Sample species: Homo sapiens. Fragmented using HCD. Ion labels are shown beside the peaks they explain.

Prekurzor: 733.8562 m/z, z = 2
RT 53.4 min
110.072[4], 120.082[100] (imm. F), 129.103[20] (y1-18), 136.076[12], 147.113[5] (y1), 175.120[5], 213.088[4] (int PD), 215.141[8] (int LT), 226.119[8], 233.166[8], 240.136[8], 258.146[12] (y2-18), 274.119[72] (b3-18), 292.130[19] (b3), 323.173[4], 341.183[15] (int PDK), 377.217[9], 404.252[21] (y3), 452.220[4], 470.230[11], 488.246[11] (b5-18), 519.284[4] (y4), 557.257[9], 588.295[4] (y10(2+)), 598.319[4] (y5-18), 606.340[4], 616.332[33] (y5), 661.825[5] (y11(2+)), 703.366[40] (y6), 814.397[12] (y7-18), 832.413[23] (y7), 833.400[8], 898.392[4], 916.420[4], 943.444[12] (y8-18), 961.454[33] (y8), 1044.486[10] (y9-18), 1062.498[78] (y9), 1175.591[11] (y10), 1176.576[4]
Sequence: GSFLTEESPDKEK 0.99
Modifications: none; Error: +2.9 ppm; Intensity explained: 84%; Protein match: Rho guanine nucleotide exchange factor 35 (ARHGEF35, A5YM69); Location: 467-479; Protein's organism: Homo sapiens; Precursor neutral mass: 1465.698 Da